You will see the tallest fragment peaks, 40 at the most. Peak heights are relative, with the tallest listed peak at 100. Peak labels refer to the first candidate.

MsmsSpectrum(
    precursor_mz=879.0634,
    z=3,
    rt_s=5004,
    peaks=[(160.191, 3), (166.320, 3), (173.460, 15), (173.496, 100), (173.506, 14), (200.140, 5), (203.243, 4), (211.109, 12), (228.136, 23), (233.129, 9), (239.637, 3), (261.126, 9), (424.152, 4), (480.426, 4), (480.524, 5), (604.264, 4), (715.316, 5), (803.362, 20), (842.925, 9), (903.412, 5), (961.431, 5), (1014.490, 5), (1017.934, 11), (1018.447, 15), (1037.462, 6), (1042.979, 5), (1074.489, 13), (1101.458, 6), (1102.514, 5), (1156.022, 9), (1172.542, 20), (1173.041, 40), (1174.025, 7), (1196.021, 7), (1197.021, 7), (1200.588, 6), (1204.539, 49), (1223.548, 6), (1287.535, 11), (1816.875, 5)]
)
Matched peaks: a2 200.140, b2-NH3 211.109, b2 228.136, internal-PYLDD 604.264, y5 715.316, y18³⁺ 803.362, b8-NH3 961.431, y15²⁺ 1017.934, y8-CH4SO 1037.462, y16²⁺ 1074.489, y8 1101.458, y17²⁺ 1156.022, y18-CH4SO²⁺ 1172.542, y18-CH4SO²⁺ iso1 1173.041, y18-NH3²⁺ 1196.021, y18²⁺ 1204.539, y9-CH4SO 1223.548, y9 1287.535
Interpretation: VQPYLDDFQNKWQEEM[+15.9949]ETYR (0.90)
PTMs: oxidation on M16
Calculated mass: 2634.1697 Da
Precursor error: -0.5 ppm
Explained intensity: 51%
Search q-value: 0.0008
Precursor neutral mass: 2634.168 Da
Order taken from the database: V1-Q2, D6-K11, Q13-E15, M16-R20

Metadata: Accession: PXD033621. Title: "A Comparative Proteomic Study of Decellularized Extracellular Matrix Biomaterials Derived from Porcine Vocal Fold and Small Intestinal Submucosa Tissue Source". The biological source of the sample is Sus scrofa. Sample conditions: material: vocal fold; treatment: native (not decellularized). Proteins were subjected to digestion with trypsin. Spectra were acquired on Orbitrap Fusion.